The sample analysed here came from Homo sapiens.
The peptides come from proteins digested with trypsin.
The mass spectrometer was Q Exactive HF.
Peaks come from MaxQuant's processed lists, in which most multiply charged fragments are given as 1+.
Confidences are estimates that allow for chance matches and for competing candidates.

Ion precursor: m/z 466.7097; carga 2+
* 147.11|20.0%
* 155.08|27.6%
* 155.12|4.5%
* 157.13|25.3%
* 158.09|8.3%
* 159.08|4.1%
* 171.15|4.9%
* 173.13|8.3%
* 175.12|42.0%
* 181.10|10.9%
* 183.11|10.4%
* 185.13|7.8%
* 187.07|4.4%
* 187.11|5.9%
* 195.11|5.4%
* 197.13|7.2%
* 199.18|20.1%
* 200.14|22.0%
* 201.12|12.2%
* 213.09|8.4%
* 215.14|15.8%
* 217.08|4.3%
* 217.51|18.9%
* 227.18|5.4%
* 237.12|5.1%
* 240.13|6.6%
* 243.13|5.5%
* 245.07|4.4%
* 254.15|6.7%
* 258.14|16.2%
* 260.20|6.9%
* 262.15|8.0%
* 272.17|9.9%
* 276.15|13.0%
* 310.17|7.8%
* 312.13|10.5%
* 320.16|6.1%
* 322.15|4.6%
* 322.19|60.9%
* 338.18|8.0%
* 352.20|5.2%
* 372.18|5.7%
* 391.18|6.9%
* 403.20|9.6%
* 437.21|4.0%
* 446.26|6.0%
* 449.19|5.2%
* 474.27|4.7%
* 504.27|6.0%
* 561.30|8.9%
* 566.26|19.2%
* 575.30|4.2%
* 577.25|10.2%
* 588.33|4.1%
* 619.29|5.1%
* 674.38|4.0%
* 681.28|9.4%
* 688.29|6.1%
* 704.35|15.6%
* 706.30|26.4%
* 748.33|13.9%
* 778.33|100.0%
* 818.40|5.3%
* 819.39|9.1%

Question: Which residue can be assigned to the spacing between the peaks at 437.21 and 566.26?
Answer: Gap 129.05: glutamate (E), residue mass 129.04.

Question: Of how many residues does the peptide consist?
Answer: 8 amino acid residues.

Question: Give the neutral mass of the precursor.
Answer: The neutral mass is 931.405 Da, from (m/z − 1.00728) × 2.

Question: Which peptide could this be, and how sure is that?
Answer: GPPDEDFR
Probability: 0.99

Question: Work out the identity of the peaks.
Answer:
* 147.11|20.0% n/a
* 155.08|27.6% b2
* 155.12|4.5% n/a
* 157.13|25.3% n/a
* 158.09|8.3% y1-17
* 159.08|4.1% n/a
* 171.15|4.9% n/a
* 173.13|8.3% n/a
* 175.12|42.0% y1
* 181.10|10.9% n/a
* 183.11|10.4% n/a
* 185.13|7.8% n/a
* 187.07|4.4% n/a
* 187.11|5.9% n/a
* 195.11|5.4% n/a
* 197.13|7.2% n/a
* 199.18|20.1% n/a
* 200.14|22.0% n/a
* 201.12|12.2% n/a
* 213.09|8.4% n/a
* 215.14|15.8% n/a
* 217.08|4.3% n/a
* 217.51|18.9% n/a
* 227.18|5.4% n/a
* 237.12|5.1% n/a
* 240.13|6.6% n/a
* 243.13|5.5% n/a
* 245.07|4.4% n/a
* 254.15|6.7% n/a
* 258.14|16.2% n/a
* 260.20|6.9% n/a
* 262.15|8.0% n/a
* 272.17|9.9% n/a
* 276.15|13.0% n/a
* 310.17|7.8% n/a
* 312.13|10.5% n/a
* 320.16|6.1% n/a
* 322.15|4.6% n/a
* 322.19|60.9% y2
* 338.18|8.0% n/a
* 352.20|5.2% n/a
* 372.18|5.7% n/a
* 391.18|6.9% n/a
* 403.20|9.6% n/a
* 437.21|4.0% y3
* 446.26|6.0% n/a
* 449.19|5.2% n/a
* 474.27|4.7% n/a
* 504.27|6.0% n/a
* 561.30|8.9% n/a
* 566.26|19.2% y4
* 575.30|4.2% n/a
* 577.25|10.2% n/a
* 588.33|4.1% n/a
* 619.29|5.1% n/a
* 674.38|4.0% n/a
* 681.28|9.4% y5
* 688.29|6.1% n/a
* 704.35|15.6% n/a
* 706.30|26.4% n/a
* 748.33|13.9% n/a
* 778.33|100.0% y6
* 818.40|5.3% n/a
* 819.39|9.1% n/a

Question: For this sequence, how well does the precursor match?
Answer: Using the theoretical m/z of 466.7091, one obtains an error of +1.4 ppm.

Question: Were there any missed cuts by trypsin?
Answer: The peptide contains none.